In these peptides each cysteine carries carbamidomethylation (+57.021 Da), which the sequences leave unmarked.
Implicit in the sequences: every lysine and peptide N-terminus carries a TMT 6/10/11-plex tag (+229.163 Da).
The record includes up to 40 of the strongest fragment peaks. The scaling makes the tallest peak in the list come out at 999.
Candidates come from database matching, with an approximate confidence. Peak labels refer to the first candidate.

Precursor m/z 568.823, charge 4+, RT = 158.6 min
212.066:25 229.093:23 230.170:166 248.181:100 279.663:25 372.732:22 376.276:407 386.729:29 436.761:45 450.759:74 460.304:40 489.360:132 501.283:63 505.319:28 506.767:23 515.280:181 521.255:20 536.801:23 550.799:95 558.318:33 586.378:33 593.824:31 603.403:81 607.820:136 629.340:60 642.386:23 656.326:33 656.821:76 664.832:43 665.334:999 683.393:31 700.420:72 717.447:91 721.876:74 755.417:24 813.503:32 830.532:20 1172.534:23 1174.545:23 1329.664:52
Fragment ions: 376.276: y1 +K, 489.360: y2 +L, 603.403: y3 +N, 717.447: y4 +N, 830.532: y5 +L, 558.318: b3 +GRD, 279.663: b3²⁺, 386.729: b5²⁺ +TL, 450.759: b6²⁺ +Q, 515.280: b7²⁺ +E, 550.799: b8²⁺ +A, 607.820: b9²⁺ +N, 1329.664: b10 +D, 665.334: b10²⁺, 721.876: b11²⁺ +I, 586.378: y3-NH3, 700.420: y4-NH3, 813.503: y5-NH3, 506.767: b7-NH3²⁺, 656.326: b10-H2O²⁺, 656.821: b10-NH3²⁺, 229.093: internal NN, 230.170: tag ion
Interpretation: GRDTLQEANDILNNLK
Confidence: very high, 99%
Theoretical neutral mass: 2271.2589 Da
Organism: Homo sapiens
Measured neutral mass: 2271.263 Da
Stretches of unproven order: G1-D3, T4-L5

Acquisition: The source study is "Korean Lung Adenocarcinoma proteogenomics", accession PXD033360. This one is from Homo sapiens. Sample conditions: material: lung tissue; clinical group: never-smoker lung adenocarcinoma without EGFR or ALK alteration; extract: tryptic peptides, high-pH reversed-phase fraction, global proteome; fraction: 21. Digest: trypsin. The mass spectrometer used was Q Exactive, with HCD as the fragmentation method.